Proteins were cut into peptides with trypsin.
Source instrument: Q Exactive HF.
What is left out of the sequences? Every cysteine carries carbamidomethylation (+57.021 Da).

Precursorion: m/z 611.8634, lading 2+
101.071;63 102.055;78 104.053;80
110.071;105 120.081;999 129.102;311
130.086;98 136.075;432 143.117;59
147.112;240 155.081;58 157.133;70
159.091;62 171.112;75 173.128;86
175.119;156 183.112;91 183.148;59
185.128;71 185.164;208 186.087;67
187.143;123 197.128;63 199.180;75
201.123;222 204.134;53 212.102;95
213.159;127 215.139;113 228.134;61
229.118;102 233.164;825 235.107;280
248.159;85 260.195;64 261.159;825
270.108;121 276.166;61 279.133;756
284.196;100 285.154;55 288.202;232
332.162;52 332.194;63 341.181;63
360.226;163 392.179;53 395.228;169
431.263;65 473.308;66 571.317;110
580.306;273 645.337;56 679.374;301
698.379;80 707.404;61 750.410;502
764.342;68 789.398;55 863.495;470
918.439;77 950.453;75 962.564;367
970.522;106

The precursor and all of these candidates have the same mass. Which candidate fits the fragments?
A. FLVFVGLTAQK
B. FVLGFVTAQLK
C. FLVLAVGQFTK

C, which is FLVLAVGQFTK.

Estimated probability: 99%
Peak assignments:
147.112 y1
248.159 y2
395.228 y3
580.306 y5
679.374 y6
750.410 y7
863.495 y8
962.564 y9
261.159 b2
360.226 b3
473.308 b4
129.102 y1-H2O
130.086 y1-NH3
233.164 a2
143.117 int(AV-CO)
157.133 int(LA-CO)
171.112 int(AV)
185.128 int(LA)
185.164 int(LV-CO)
186.087 int(GQ)
213.159 int(LV)
228.134 int(AVG)
284.196 int(VLA)
285.154 int(VGQ)
101.071 imm Q
120.081 imm F